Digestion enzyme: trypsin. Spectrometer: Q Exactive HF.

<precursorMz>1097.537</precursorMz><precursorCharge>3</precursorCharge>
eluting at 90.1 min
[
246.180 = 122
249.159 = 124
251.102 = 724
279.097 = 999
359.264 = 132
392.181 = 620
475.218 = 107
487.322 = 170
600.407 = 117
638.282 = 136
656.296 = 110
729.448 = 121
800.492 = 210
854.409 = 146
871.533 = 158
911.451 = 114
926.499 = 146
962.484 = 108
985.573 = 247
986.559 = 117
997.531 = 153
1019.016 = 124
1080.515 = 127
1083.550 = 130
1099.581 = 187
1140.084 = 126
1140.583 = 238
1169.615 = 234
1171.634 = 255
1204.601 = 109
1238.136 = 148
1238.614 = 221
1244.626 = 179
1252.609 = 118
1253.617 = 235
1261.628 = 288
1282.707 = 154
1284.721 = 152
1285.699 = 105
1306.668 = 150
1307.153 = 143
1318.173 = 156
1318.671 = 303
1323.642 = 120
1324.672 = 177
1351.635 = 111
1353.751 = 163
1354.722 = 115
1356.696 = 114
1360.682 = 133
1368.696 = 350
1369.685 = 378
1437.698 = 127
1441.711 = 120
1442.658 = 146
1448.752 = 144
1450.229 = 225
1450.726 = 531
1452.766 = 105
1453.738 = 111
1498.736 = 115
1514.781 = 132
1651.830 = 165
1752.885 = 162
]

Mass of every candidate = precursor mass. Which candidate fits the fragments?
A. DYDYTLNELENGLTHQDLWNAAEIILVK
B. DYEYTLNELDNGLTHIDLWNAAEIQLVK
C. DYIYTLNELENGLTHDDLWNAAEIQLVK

Option: C; peptide: DYIYTLNELENGLTHDDLWNAAEIQLVK.

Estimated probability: 0.90
Peak labels: 246.180 (y2), 359.264 (y3), 487.322 (y4), 600.407 (y5), 729.448 (y6), 800.492 (y7), 871.533 (y8), 985.573 (y9), 1171.634 (y10), 1284.721 (y11), 1514.781 (y13), 1651.830 (y14), 1752.885 (y15), 1019.016 (y18²⁺), 1083.550 (y19²⁺), 1140.084 (y20²⁺), 1204.601 (y21²⁺), 1261.628 (y22²⁺), 1318.173 (y23²⁺), 1368.696 (y24²⁺), 1450.229 (y25²⁺), 279.097 (b2), 392.181 (b3), 656.296 (b5), 1252.609 (y22-H2O²⁺), 1441.711 (y25-NH3²⁺), 638.282 (b5-H2O), 251.102 (a2), 1140.583 (y20²⁺+i), 1318.671 (y23²⁺+i), 1450.726 (y25²⁺+i)
Probable second peptide in the scan: IDIQPTHVYWAENASLVALATADQYFILK, charge 3, m/z 1097.58; its peaks: 926.499 (y7), 997.531 (y8), 1169.615 (y10), 1282.707 (y11), 1324.672 (b11)